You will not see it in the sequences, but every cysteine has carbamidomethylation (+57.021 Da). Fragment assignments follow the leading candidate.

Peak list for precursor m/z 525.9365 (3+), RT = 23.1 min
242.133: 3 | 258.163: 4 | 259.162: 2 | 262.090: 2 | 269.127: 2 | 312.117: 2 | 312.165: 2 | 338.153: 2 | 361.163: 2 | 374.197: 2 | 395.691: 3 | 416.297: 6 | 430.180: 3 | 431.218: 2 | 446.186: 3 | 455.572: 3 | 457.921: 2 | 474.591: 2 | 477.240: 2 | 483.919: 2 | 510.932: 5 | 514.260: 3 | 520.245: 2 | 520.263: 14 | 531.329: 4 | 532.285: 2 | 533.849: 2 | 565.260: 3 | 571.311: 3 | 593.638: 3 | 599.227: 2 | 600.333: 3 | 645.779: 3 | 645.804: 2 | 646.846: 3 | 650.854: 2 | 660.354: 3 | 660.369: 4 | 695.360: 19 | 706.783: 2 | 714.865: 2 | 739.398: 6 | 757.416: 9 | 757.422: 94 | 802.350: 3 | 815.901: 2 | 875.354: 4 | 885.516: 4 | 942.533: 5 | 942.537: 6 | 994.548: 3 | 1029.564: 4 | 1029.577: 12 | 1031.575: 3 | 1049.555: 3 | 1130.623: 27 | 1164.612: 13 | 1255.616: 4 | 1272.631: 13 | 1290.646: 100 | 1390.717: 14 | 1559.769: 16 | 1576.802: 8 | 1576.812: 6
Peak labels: 416.30 y3 +LKR; 531.33 y4 +D; 660.37 y5 +E; 757.42 y6 +P; 885.52 y7 +K; 942.54 y8 +G; 1029.56 y9 +S; 1130.62 y10 +T; 1290.65 y11 +C; 695.36 y12 2+ +V; 446.19 b3 +WVC; 1272.63 y11-H2O; 802.35 b7-NH3; 258.16 a2; 520.26 p-NH3 3+
Likeliest peptide: WVCTSGKPEDLKR (prob. 99%)
PTMs: only the fixed ones | Monoisotopic mass: 1574.7875 Da | Mass error: +0.1 ppm | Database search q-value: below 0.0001 | Taxon: Chryseobacterium nematophagum | Precursor neutral mass: 1574.788 Da | Stretches of unproven order: L11-R13

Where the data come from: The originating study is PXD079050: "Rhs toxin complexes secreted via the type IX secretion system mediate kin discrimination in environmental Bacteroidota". The sample was prepared from Chryseobacterium nematophagum. Sample details: material: culture supernatant (secreted proteins); genotype: wild type; time: overnight culture; extract: TCA precipitation. The proteins were cleaved with trypsin. The mass spectrometer was timsTOF HT.